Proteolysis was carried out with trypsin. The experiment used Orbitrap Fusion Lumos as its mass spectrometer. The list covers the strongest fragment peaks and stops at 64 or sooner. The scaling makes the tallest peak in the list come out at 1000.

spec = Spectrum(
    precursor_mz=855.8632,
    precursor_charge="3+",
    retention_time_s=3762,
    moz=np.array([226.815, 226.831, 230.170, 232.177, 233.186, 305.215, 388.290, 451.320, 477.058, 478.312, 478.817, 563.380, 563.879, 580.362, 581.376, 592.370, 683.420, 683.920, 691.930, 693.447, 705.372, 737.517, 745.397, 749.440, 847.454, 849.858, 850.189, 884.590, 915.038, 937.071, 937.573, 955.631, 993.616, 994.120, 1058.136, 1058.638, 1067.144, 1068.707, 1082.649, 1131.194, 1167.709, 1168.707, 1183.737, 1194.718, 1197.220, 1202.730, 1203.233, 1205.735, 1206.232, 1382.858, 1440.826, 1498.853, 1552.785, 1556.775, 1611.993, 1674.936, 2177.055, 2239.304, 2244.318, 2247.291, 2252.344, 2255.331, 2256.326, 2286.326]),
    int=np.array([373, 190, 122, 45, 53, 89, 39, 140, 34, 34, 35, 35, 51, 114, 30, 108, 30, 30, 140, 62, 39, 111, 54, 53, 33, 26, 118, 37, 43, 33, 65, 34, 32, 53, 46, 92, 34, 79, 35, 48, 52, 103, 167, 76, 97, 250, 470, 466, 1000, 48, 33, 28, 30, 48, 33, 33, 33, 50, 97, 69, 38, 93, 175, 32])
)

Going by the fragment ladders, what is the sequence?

Precursor neutral mass is 2564.568 Da (m/z 855.8632, charge state 3+).

y ions read from the C-terminal end; the starting point is water plus a proton (19.018):
y1 451.320: +432.302 = K(+304.21)
y2 580.362: +129.042 = E
y3 693.447: +113.085 = L/I
y? 1382.858: +689.411 = a stretch of undetermined residues
From the end of the y ladder to the whole peptide (MH+): 1182.72 = a stretch of undetermined residues

From a start of one proton (1.007), the b ions read from the N-terminal end:
b1 737.517: +736.510 = K(+304.21) with the terminal +304.21
b2 884.590: +147.073 = F
b3 955.631: +71.041 = A
b4 1068.707: +113.076 = L/I
b5 1183.737: +115.030 = D
b7 1440.826: +257.089 = a gap that could be E + Q

Between the cleavages of b 1440.826 and y 693.447, by the precursor mass: 432.31 = K(+304.21)

Putting the steps together: (+304.21)-K(+304.21)FALD[gap 257.089]K(+304.21)LEK(+304.21). This is not a full sequence. Any L could be I.

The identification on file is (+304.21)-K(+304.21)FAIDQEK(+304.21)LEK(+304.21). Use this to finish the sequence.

- QE: calculated 257.101, observed 257.089
Calculated mass 2564.568 Da; observed 2564.568 Da.

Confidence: 0.99
Fragment assignments: 305.22 tag ion, 451.32 y1+, 478.31 b3++, 478.82 b3++ M+1, 563.38 y4++, 580.36 y2+, 592.37 b5++, 683.42 y6-NH3++, 683.92 y6-NH3++ M+1, 691.93 y6++, 693.45 y3+, 737.52 b1+, 749.44 y7++, 849.86 precursor-H2O+++, 850.19 precursor-NH3+++, 884.59 b2+, 915.04 y10++, 937.07 b8++, 937.57 b8++ M+1, 955.63 b3+, 993.62 b9++, 994.12 b9++ M+1, 1058.14 b10++, 1058.64 b10++ M+1, 1068.71 b4+, 1183.74 b5+, 1382.86 y6+, 1440.83 b7+